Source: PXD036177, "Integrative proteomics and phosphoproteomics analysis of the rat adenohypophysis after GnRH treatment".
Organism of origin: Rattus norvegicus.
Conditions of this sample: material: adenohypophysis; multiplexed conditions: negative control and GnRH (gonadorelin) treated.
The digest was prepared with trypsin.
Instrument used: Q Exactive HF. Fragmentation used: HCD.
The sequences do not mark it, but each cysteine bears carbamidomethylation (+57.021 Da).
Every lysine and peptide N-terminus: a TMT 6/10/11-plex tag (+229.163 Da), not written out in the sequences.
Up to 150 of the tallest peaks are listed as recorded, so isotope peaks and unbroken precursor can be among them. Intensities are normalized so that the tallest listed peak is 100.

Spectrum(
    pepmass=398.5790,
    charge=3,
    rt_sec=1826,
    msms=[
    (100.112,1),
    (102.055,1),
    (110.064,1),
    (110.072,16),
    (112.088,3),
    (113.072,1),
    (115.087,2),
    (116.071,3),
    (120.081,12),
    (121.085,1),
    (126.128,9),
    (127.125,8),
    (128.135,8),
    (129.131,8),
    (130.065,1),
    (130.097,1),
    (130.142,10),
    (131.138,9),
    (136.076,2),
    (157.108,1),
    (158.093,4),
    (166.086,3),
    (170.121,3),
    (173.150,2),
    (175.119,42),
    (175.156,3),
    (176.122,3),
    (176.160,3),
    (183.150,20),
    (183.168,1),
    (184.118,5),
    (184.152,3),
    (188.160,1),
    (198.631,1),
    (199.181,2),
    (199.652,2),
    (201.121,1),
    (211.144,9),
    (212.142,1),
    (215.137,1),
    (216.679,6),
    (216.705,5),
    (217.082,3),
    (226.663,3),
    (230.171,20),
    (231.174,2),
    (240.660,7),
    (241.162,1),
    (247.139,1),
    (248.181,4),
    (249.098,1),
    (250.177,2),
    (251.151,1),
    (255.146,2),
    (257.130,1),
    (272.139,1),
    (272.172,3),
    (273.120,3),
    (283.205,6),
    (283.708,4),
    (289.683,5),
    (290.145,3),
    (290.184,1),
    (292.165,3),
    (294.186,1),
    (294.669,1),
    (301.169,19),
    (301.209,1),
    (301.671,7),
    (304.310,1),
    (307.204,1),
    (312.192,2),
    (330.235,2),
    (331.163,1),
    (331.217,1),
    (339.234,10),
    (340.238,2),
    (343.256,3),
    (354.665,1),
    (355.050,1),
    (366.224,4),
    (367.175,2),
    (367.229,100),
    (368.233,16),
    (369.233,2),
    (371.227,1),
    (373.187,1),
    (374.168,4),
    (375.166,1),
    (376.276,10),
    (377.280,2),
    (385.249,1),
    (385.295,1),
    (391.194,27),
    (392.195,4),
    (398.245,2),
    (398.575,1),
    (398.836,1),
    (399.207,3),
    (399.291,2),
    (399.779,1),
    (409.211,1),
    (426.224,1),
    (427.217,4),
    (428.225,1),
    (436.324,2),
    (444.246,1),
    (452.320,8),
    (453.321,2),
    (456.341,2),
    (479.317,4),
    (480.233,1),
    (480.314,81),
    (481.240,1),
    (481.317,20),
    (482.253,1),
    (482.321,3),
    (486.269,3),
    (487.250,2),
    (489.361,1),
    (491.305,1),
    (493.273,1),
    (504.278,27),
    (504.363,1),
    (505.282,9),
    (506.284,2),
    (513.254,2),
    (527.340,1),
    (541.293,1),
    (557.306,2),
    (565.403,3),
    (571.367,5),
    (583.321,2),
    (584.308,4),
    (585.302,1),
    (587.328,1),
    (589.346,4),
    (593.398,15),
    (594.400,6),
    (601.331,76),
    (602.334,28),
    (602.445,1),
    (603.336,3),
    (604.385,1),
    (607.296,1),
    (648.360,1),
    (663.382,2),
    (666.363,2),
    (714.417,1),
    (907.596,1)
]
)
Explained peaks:
mz,ion
175.119,y1
290.145,y2
391.194,y3
504.278,y4
601.331,y5
301.169,y5++
714.417,y6
367.229,b1
184.118,b1++
480.314,b2
240.660,b2++
593.398,b3
157.108,y1-H2O
158.093,y1-NH3
272.139,y2-H2O
273.120,y2-NH3
373.187,y3-H2O
374.168,y3-NH3
486.269,y4-H2O
487.250,y4-NH3
583.321,y5-H2O
584.308,y5-NH3
292.165,y5-H2O++
339.234,a1
452.320,a2
565.403,a3
183.150,LP-CO internal
211.144,LP internal
215.137,LT internal
217.082,TD internal
312.192,PLT internal
427.217,PLTD internal
110.072,imm. H
112.088,imm. R-NH3
230.171,intact tag
126.128,reporter ion
127.125,reporter ion
128.135,reporter ion
129.131,reporter ion
130.142,reporter ion
131.138,reporter ion
176.122,y1 13C
184.152,LP-CO internal 13C
231.174,intact tag 13C
241.162,b2++ 13C
301.671,y5++ 13C
340.238,a1 13C
368.233,b1 13C
369.233,b1 13C2
392.195,y3 13C
453.321,a2 13C
481.317,b2 13C
482.321,b2 13C2
505.282,y4 13C
506.284,y4 13C2
594.400,b3 13C
602.334,y5 13C
603.336,y5 13C2
Best candidate: HLLPLTDR
ID confidence: confident, 99%
Competing matches: none
Mods: only the fixed ones; Molecular formula: C51[13C]4H93N14[15N]O14; Calculated mass: 1192.7131 Da; Error: +1.7 ppm; Intensity explained: 79%; Bonds covered: 7 of 7; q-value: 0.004; Precursor neutral mass: 1192.715 Da; Residues whose order the peaks leave open: none